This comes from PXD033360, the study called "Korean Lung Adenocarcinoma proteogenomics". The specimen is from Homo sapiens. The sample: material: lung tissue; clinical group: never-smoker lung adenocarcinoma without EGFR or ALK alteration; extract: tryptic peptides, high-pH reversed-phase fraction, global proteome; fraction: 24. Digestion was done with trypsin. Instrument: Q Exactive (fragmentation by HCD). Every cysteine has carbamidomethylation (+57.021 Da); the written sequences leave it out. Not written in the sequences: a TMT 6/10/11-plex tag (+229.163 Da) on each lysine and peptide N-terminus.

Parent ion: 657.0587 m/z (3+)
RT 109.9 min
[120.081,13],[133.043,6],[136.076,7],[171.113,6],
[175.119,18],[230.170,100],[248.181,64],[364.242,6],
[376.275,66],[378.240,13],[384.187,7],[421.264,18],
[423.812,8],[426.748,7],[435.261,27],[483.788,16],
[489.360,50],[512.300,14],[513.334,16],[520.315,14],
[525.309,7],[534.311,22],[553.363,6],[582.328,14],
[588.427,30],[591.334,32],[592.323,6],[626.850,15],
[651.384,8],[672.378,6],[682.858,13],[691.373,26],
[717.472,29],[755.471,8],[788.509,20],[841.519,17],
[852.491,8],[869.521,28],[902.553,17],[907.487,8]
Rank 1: RALGQNPTNAEVLK, probability 99%
Modified residues: only the fixed ones
Elemental formula: C80[13C]8H151N23[15N]2O25
Intensity explained: 74%
Measured neutral mass: 1968.154 Da
Order taken from the database: R1-Q5
Peak annotations:
[120.081,13] [none],[133.043,6] [none],[136.076,7] [none],[171.113,6] [internal-LG],
[175.119,18] [none],[230.170,100] [cleaved tag],[248.181,64] [none],[364.242,6] [none],
[376.275,66] [y1],[378.240,13] [b5^2],[384.187,7] [internal-PTNA],[421.264,18] [none],
[423.812,8] [none],[426.748,7] [b6-NH3^2],[435.261,27] [b6^2],[483.788,16] [b7^2],
[489.360,50] [y2],[512.300,14] [none],[513.334,16] [none],[520.315,14] [none],
[525.309,7] [b8-H2O^2],[534.311,22] [b8^2],[553.363,6] [b3-NH3],[582.328,14] [b9-H2O^2],
[588.427,30] [y3],[591.334,32] [b9^2],[592.323,6] [none],[626.850,15] [b10^2],
[651.384,8] [precursor-NH3^3],[672.378,6] [none],[682.858,13] [b11-NH3^2],[691.373,26] [b11^2],
[717.472,29] [y4],[755.471,8] [b5],[788.509,20] [y5],[841.519,17] [a6],
[852.491,8] [b6-NH3],[869.521,28] [b6],[902.553,17] [y6],[907.487,8] [none]